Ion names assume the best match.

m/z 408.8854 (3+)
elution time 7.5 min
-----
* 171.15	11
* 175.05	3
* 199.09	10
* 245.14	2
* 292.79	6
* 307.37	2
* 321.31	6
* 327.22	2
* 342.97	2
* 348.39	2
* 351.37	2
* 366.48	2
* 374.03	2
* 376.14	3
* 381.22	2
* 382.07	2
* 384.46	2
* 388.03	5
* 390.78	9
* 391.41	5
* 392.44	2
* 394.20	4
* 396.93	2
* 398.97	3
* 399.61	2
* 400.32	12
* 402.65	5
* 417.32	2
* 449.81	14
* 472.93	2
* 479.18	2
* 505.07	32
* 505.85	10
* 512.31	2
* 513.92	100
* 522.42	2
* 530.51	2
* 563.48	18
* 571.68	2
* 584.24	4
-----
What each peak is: 584.24 = y5, 292.79 = y5(2+), 449.81 = y8(2+), 513.92 = y9(2+), 563.48 = y10(2+), 199.09 = b2, 327.22 = b3, 321.31 = b6(2+), 530.51 = b10(2+), 171.15 = a2, 505.07 = y9-18(2+) or y9-17(2+)
Candidate: VVQGKEPAHLM(ox) (firm, 98%)
Molecular formula: C53H89N15O16S
Theoretical neutral mass: 1223.6332 Da
Matched intensity: 69%
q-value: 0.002
Neutral mass: 1223.634 Da
Peptide ends: one end was not made by the enzyme

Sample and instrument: Biological source: Homo sapiens. Recorded for this sample: strain: U1 (HIV-1 infected promonocytic cell line); material: cell lysate, PMA-differentiated monocyte-derived macrophages; treatment: biotinylated cannabidiol bait; extract: streptavidin pull-down, low salt wash (TNE50 + 0.1% NP40). For digestion, trypsin was used. Recorded with CID fragmentation (instrument: Orbitrap Fusion). Fragments were measured at unit resolution, so match them within 0.5 m/z.